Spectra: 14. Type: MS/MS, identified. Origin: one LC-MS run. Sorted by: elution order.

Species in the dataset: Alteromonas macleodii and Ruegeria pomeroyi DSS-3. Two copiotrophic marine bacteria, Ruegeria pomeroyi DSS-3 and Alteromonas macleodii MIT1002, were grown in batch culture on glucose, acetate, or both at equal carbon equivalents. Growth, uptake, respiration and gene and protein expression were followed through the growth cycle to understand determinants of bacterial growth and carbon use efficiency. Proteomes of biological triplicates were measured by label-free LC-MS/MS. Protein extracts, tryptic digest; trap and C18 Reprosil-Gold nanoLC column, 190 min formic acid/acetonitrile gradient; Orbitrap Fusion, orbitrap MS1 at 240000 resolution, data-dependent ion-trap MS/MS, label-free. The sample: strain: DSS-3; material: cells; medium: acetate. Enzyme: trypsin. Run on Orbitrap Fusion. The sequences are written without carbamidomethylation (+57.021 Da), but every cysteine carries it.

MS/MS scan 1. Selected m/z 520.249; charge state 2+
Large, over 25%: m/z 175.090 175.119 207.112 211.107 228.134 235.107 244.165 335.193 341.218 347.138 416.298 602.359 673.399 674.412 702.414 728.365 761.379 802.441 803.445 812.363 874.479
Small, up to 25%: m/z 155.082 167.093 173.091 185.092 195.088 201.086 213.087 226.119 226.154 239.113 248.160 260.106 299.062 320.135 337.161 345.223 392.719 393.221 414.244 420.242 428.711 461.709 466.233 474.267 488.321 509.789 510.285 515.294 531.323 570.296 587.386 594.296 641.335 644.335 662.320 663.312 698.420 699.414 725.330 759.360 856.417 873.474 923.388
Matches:
#1 VQSMQMSTK, secure, 99%
Fragment ions: [(812.363, "y7"), (228.134, "b2"), (211.107, "b2-NH3"), (335.193, "y3"), (466.233, "y4"), (461.709, "y8-H2O++"), (923.388, "y8-NH3"), (594.296, "y5"), (725.330, "y6"), (248.160, "y2")]
Probable co-eluting peptide: YAEAADKLR [z=2] - y1 175.119, b2 235.107, y3 416.298, y4 531.323, y5 602.359, y6 673.399, y7 802.441, y8 873.474

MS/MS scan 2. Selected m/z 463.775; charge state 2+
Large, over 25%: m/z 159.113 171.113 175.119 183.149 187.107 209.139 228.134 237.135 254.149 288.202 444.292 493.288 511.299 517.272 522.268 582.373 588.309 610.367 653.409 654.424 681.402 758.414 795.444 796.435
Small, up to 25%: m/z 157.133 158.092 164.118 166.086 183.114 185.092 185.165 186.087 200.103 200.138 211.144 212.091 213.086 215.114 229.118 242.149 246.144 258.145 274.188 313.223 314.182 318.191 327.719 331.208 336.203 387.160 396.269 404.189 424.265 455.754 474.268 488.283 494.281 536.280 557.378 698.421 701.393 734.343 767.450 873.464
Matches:
#1 RPAVSVANL, secure, 99%
Fragment ions: [(610.367, "b6"), (582.373, "a6"), (681.402, "b7"), (511.299, "b5"), (653.409, "a7"), (228.134, "y2-H2O"), (237.135, "b2-NH3"), (493.288, "b5-H2O"), (795.444, "b8"), (229.118, "y2-NH3"), (246.144, "y2"), (767.450, "a8"), (424.265, "b4"), (396.269, "a4"), (258.145, "internal AVS")]
Probable co-eluting peptide: HVVGEPDPLIVGR [z=3] - y1 175.119, y3 331.208, b3 336.203, y4 444.292, b5 522.268, y5 557.378, y6 654.424, b7 734.343

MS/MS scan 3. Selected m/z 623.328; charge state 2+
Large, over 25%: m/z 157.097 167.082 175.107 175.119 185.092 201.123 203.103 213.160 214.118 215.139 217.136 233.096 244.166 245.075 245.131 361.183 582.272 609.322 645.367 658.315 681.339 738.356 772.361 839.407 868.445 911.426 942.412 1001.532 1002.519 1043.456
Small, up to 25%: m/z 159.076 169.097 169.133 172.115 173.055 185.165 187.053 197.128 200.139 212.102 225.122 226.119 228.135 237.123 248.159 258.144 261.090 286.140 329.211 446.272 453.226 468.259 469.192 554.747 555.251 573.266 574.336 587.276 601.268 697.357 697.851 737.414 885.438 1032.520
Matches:
#1 ELDELAQTVAR with an M+1 precursor, probable, 90%
Fragment ions: [(175.119, "y1"), (582.272, "b5-H2O"), (645.367, "y6"), (215.139, "a2"), (1002.519, "y9"), (446.272, "y4"), (225.122, "b2-H2O"), (574.336, "y5"), (469.192, "b4-H2O")]

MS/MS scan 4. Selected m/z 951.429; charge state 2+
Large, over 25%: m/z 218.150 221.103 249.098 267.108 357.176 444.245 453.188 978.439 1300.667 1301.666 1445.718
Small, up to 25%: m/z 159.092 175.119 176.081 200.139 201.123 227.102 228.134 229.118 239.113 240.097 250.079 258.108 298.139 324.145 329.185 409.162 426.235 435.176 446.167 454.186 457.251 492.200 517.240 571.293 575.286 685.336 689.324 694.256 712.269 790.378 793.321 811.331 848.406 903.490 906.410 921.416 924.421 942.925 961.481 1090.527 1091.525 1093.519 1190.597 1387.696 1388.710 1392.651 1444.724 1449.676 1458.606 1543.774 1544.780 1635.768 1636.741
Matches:
#1 EHWGSDVIGMTNMPEAK, secure, 99%
Fragment ions: [(267.108, "b2"), (444.245, "y4"), (249.098, "b2-H2O"), (453.188, "b3"), (978.439, "y9"), (218.150, "y2"), (1091.525, "y10"), (1449.676, "y14"), (1635.768, "y15"), (694.256, "b6-H2O"), (790.378, "y7"), (298.139, "internal PEA"), (811.331, "b7"), (227.102, "internal PE"), (201.123, "y2-NH3"), (435.176, "b3-H2O"), (159.092, "immonium W"), (712.269, "b6"), (793.321, "b7-H2O"), (200.139, "y2-H2O"), (924.421, "b8"), (1190.597, "y11"), (1392.651, "y13"), (239.113, "a2"), (921.416, "y8"), (446.167, "internal WGSD"), (942.925, "precursor-NH3++"), (906.410, "b8-H2O"), (426.235, "y4-H2O"), (575.286, "y5"), (329.185, "y3-H2O"), (324.145, "internal HW"), (1458.606, "b13"), (492.200, "b4-H2O"), (689.324, "y6")]

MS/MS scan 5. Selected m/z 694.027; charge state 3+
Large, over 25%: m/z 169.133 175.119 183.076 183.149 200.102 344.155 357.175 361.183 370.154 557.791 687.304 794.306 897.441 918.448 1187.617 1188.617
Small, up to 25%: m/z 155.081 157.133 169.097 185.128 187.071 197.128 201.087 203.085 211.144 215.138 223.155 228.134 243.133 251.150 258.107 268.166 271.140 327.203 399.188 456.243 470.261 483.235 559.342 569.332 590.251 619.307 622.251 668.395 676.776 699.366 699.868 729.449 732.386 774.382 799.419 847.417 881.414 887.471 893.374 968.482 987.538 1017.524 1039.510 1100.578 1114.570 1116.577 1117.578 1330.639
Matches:
#1 MTHLPTAEVAAALGHAAYQK, probable, 85%
#2 IATNVLHPLNIVGDTEGCR with an M+1 precursor, outside chance, 10%
The evidence is split between these peptides.
Fragment ions (top candidate): [(370.154, "b3"), (774.382, "y7"), (881.414, "b8"), (483.235, "b4"), (799.419, "y16++"), (1100.578, "y11"), (887.471, "y8")]
Probable co-eluting peptide: AQAEEEGIADILK [z=2] - b2 200.102, b3 271.140, y5 559.342, y7 729.449, y10 1116.577, y11 1187.617

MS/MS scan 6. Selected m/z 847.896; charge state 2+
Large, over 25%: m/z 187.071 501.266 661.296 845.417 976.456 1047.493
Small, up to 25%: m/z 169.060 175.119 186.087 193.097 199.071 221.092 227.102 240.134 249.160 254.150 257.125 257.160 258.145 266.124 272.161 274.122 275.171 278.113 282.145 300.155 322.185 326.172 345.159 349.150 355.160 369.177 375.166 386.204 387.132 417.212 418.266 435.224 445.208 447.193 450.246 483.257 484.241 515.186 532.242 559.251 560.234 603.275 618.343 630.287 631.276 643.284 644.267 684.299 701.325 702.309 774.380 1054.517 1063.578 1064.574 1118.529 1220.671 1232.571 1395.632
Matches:
#1 EGLYNAAMALCPEQK, secure, 99%
Fragment ions: [(501.266, "y4"), (1047.493, "y9"), (976.456, "y8"), (661.296, "y5"), (845.417, "y7"), (187.071, "b2"), (1118.529, "y10"), (300.155, "b3"), (774.380, "y6"), (1232.571, "y11"), (630.287, "b6-H2O"), (355.160, "internal PEQ"), (275.171, "y2"), (278.113, "internal YN"), (258.145, "y2-NH3"), (631.276, "b6-NH3"), (349.150, "internal YNA"), (560.234, "b5-NH3"), (484.241, "y4-NH3"), (227.102, "internal PE"), (169.060, "b2-H2O"), (644.267, "y5-NH3"), (257.160, "y2-H2O"), (1395.632, "y12"), (274.122, "internal LC"), (387.132, "internal CPE"), (702.309, "b7-NH3"), (386.204, "y3-H2O"), (282.145, "b3-H2O"), (445.208, "b4-H2O"), (643.284, "y5-H2O"), (483.257, "y4-H2O"), (272.161, "a3"), (701.325, "b7-H2O"), (257.125, "internal NAA"), (345.159, "internal ALC"), (186.087, "internal NA"), (559.251, "b5-H2O")]
Probable co-eluting peptide: AIHQPAPSFDEQSTSSDILVTGIK [z=3] - b3 322.185, y4 418.266, b4 450.246, y12 1220.671

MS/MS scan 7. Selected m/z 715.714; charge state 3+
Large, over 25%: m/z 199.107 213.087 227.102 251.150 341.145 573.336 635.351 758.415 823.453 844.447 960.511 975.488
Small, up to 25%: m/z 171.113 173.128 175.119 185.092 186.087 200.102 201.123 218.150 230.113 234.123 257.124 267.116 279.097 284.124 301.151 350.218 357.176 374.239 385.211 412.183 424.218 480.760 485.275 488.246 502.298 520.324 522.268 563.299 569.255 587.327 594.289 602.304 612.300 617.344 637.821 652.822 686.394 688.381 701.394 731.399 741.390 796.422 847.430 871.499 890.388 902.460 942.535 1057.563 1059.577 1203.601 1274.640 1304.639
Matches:
#1 LHVGLDPDQLDALGQAQGVAK, secure, 99%
Fragment ions: [(758.415, "y8"), (635.351, "b6"), (251.150, "b2"), (975.488, "b9"), (341.145, "internal PDQ"), (573.336, "y6"), (213.087, "internal DP"), (871.499, "y9"), (374.239, "y4"), (218.150, "y2"), (1057.563, "y11"), (1274.640, "b12"), (350.218, "b3"), (847.430, "b8"), (942.535, "y10"), (520.324, "b5"), (569.255, "internal PDQLD"), (488.246, "b9++"), (186.087, "internal GQ"), (502.298, "y5"), (602.304, "b11++"), (637.821, "b12++"), (701.394, "y7"), (200.102, "internal QA"), (357.176, "internal DQL"), (485.275, "y5-NH3"), (201.123, "y2-NH3"), (257.124, "internal GQA"), (185.092, "internal DP-CO"), (1203.601, "b11"), (617.344, "b6-H2O"), (424.218, "b8++"), (741.390, "y8-NH3")]
Probable co-eluting peptide: GLLPEGQSLYDPESTTIVHHVNQGLR [z=4] - b2 171.113, y1 175.119, y5 587.327, y6 686.394, y7 823.453, y8 960.511, y9 1059.577

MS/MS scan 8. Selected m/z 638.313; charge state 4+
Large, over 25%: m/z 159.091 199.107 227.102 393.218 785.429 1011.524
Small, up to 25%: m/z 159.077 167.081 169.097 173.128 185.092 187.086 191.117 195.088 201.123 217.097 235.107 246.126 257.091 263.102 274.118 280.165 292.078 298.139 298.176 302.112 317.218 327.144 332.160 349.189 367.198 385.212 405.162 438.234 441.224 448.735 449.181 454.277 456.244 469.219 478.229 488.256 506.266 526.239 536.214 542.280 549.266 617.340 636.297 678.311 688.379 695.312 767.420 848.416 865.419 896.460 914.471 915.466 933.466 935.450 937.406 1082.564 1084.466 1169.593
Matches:
#1 FDWSASDKFPSLSAPEPAYHGLK, secure, 99%
Fragment ions: [(785.429, "y7"), (159.091, "immonium W"), (1011.524, "y9"), (227.102, "internal PE"), (393.218, "y7++"), (199.107, "internal PE-CO"), (263.102, "b2"), (235.107, "a2"), (506.266, "y9++"), (454.277, "y4"), (617.340, "y5"), (274.118, "internal WS"), (688.379, "y6"), (317.218, "y3"), (169.097, "internal AP"), (1084.466, "b9"), (914.471, "y8"), (185.092, "internal PS"), (1169.593, "y11"), (526.239, "internal PAYHG"), (896.460, "y8-H2O"), (280.165, "internal PSL-H2O"), (159.077, "internal SA"), (302.112, "internal DW"), (167.081, "internal PS-H2O"), (456.244, "internal PSLSA"), (469.219, "internal PAYH"), (1082.564, "y10"), (449.181, "b3"), (937.406, "b8"), (695.312, "internal PEPAYH"), (448.735, "y8-H2O++"), (536.214, "b4"), (298.176, "internal PSL"), (173.128, "internal SL-CO"), (478.229, "internal SDKF"), (332.160, "internal FPS"), (298.139, "internal APE"), (201.123, "internal SL"), (195.088, "internal HG")]

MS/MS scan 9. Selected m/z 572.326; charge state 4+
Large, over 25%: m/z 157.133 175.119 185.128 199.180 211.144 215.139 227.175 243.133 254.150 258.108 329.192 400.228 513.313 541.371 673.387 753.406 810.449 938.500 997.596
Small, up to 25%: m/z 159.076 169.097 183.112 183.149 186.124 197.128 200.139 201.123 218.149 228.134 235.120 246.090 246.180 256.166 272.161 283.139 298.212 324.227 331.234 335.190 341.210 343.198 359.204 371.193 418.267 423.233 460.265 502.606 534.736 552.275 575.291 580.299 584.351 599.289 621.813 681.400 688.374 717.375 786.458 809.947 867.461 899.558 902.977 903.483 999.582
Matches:
#1 ILALAADIPHLGRLDSPDATVK, probable, 90%
Fragment ions: [(199.180, "a2"), (753.406, "y14++"), (227.175, "b2"), (258.108, "internal AAD"), (810.449, "y15++ iso1"), (938.500, "y18++"), (903.483, "y17++ iso1"), (298.212, "b3"), (256.166, "internal ALA"), (584.351, "b12-H2O++"), (201.123, "y4-NH3++"), (371.193, "internal LAAD"), (809.947, "y15++"), (418.267, "y4"), (717.375, "y7"), (902.977, "y17++"), (246.180, "y2"), (867.461, "y16++"), (502.606, "y14+++")]
Probable co-eluting peptide: ASLLNLNGNIHYLNAPAIAGPR [z=4] - b2 159.076, y1 175.119, b3 272.161, y3 329.192, y4 400.228, y5 513.313, y7 681.400

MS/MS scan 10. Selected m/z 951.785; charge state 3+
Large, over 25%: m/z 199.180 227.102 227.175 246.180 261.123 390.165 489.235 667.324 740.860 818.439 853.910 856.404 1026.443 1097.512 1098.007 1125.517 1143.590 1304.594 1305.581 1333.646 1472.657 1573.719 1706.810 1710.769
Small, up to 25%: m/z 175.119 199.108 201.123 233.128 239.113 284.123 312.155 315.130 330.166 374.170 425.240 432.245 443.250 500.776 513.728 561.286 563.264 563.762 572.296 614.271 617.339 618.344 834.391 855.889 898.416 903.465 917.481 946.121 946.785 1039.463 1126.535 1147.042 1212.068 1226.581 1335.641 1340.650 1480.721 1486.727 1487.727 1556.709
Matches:
#1 (pyro)-QTMRNPWEVFAETHPEGTVVEGEVK, probable, 90%
Fragment ions: [(1143.590, "y11"), (1098.007, "b19++ iso1"), (246.180, "y2"), (1026.443, "b8"), (1304.594, "b23++"), (1125.517, "b9"), (1573.719, "b13"), (1472.657, "b12"), (1097.512, "b19++"), (1710.769, "b14"), (856.404, "y16-NH3++"), (572.296, "y11++"), (432.245, "y4"), (1039.463, "b18-NH3++"), (563.762, "b9++ iso1"), (284.123, "internal PEG"), (614.271, "b5"), (1556.709, "b13-NH3"), (1147.042, "b20++"), (917.481, "y9"), (561.286, "y5"), (946.121, "precursor-NH3+++"), (855.889, "b14++"), (563.264, "b9++"), (513.728, "b8++")]

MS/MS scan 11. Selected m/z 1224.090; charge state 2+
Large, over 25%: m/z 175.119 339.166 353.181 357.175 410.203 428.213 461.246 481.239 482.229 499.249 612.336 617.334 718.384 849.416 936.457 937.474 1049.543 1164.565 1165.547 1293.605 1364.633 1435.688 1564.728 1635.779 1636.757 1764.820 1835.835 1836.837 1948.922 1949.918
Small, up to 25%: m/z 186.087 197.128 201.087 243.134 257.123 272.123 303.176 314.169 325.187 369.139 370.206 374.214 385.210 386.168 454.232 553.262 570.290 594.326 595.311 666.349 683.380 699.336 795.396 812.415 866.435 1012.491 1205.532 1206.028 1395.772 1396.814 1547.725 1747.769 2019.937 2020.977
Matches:
#1 ELNAALAEAEAAEDLSMTGVSAQR, secure, 99%
Fragment ions: [(1836.837, "y18 iso1"), (1635.779, "y16"), (461.246, "y4"), (1364.633, "y13"), (1435.688, "y14"), (1764.820, "y17"), (936.457, "y9"), (1564.728, "y15"), (1835.835, "y18"), (1293.605, "y12"), (1164.565, "y11"), (1049.543, "y10"), (617.334, "y6"), (718.384, "y7"), (499.249, "b5"), (410.203, "b4-H2O"), (1949.918, "y19 iso1"), (339.166, "b3-H2O"), (481.239, "b5-H2O"), (175.119, "y1"), (849.416, "y8"), (1948.922, "y19"), (357.175, "b3"), (482.229, "b5-NH3"), (612.336, "b6"), (428.213, "b4"), (812.415, "b8"), (257.123, "internal NAA"), (303.176, "y2"), (666.349, "b7-NH3"), (186.087, "internal NA"), (201.087, "internal AE"), (2019.937, "y20"), (374.214, "y3"), (595.311, "b6-NH3"), (272.123, "internal AEA"), (370.206, "internal LNAA"), (385.210, "internal ALAE"), (683.380, "b7"), (314.169, "internal LAE"), (795.396, "b8-NH3"), (594.326, "b6-H2O"), (243.134, "b2"), (1747.769, "y17-NH3"), (1012.491, "b10"), (866.435, "b9-NH3")]

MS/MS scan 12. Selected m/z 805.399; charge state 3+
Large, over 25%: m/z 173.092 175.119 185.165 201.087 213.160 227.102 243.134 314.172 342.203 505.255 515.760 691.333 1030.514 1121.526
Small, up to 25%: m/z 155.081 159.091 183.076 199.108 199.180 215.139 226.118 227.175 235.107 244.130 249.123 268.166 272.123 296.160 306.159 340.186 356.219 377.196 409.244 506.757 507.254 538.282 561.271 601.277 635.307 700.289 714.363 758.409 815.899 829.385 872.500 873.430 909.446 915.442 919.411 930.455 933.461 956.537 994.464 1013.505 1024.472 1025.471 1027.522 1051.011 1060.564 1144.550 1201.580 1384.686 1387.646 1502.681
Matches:
#1 EAILELDKDWGNPELWQAMR, secure, 99%
Fragment ions: [(1030.514, "y8"), (201.087, "b2"), (691.333, "y5"), (227.102, "internal PE"), (314.172, "b3"), (243.134, "internal LE"), (175.119, "y1"), (505.255, "y4"), (173.092, "a2"), (515.760, "y8++"), (933.461, "y7"), (1201.580, "y10"), (377.196, "y3"), (159.091, "immonium W"), (199.108, "internal PE-CO"), (1387.646, "y11"), (296.160, "b3-H2O"), (183.076, "b2-H2O"), (1027.522, "b9"), (227.175, "internal IL"), (340.186, "internal PEL"), (199.180, "internal IL-CO"), (306.159, "y2"), (244.130, "internal DK"), (215.139, "internal LE-CO"), (1144.550, "y9"), (409.244, "b4-H2O"), (1502.681, "y12"), (1051.011, "y17++"), (994.464, "y16++"), (538.282, "b5-H2O"), (356.219, "internal ILE"), (506.757, "y8-H2O++"), (1384.686, "b12"), (915.442, "y7-H2O"), (815.899, "y13++")]
Probable co-eluting peptide: VLEFPDSVWDAFGK [z=2] - b2 213.160, b3 342.203, y8 909.446, y9 1024.472, y10 1121.526

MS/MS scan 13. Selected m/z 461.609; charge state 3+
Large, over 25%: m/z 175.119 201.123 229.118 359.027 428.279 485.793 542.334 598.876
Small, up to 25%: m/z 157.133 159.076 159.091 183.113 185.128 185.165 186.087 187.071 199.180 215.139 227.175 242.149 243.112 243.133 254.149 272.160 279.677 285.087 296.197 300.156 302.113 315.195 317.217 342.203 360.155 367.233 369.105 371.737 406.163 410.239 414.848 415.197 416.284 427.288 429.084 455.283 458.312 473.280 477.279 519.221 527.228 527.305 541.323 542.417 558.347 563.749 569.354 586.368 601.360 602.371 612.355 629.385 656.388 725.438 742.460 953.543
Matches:
#1 ADLIDLLAGAVRR, secure, 99%
Fragment ions: [(485.793, "y9++"), (542.334, "y10++"), (428.279, "y8++"), (598.876, "y11++"), (175.119, "y1"), (201.123, "internal DL-CO"), (229.118, "internal DL"), (342.203, "internal DLI"), (612.355, "y6-NH3"), (371.737, "y7++"), (656.388, "y12++"), (199.180, "internal LI-CO"), (300.156, "b3"), (187.071, "b2"), (629.385, "y6"), (159.076, "a2"), (541.323, "y5-NH3"), (315.195, "y6++"), (227.175, "internal LI"), (725.438, "y7-NH3"), (558.347, "y5"), (455.283, "internal LIDL"), (477.279, "y9-NH3++"), (742.460, "y7"), (157.133, "internal LA-CO"), (185.128, "internal LA"), (279.677, "y5++"), (272.160, "a3"), (242.149, "internal LAG")]

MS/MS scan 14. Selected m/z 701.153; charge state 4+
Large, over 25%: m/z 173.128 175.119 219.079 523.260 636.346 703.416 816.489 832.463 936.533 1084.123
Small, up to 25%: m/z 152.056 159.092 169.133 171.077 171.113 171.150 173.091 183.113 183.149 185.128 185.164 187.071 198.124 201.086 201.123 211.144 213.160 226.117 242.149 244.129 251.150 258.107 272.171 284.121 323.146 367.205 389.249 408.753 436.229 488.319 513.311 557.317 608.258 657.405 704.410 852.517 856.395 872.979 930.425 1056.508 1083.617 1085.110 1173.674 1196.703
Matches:
#1 TVNAHIPVVGSVDKVLDQILSQVNKK, probable, 90%
Fragment ions: [(173.128, "a2"), (703.416, "y6"), (523.260, "b5"), (816.489, "y7"), (636.346, "b6"), (832.463, "b8"), (436.229, "internal NAHI"), (1085.110, "b21-NH3++"), (183.149, "internal IP-CO"), (1083.617, "y20++"), (872.979, "b17++"), (488.319, "y4"), (201.123, "b2"), (323.146, "internal NAH"), (211.144, "internal IP"), (367.205, "b7++"), (242.149, "internal QI"), (213.160, "internal VL"), (389.249, "y3"), (408.753, "y7++"), (244.129, "internal DK"), (183.113, "b2-H2O"), (251.150, "internal HI"), (185.164, "internal VL-CO")]